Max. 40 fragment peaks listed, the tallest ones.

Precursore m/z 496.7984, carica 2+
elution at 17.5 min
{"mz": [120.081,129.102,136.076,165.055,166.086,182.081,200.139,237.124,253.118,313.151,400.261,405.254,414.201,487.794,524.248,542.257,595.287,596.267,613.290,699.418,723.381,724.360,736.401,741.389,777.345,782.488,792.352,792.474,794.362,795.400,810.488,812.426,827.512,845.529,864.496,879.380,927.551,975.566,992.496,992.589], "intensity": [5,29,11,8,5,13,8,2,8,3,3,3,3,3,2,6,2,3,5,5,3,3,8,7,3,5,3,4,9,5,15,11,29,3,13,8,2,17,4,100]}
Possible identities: {"KKTERLAF": "possible, 40%", "KKTRELAF": "possible, 40%", "other": "unlikely, 20%"}
Fragment matches (first sequence):
- 166.086: y1
- 237.124: y2
- 736.401: y6
- 864.496: y7
- 827.512: b7
- 810.488: b7-NH3
- 405.254: b7-H2O^2
- 487.794: parent-H2O^2
- 992.589: parent
- 120.081: imm(F)

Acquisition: The sample under study is from Homo sapiens. Digestion protocol: none (no protease). The spectra were recorded on Orbitrap Ascend.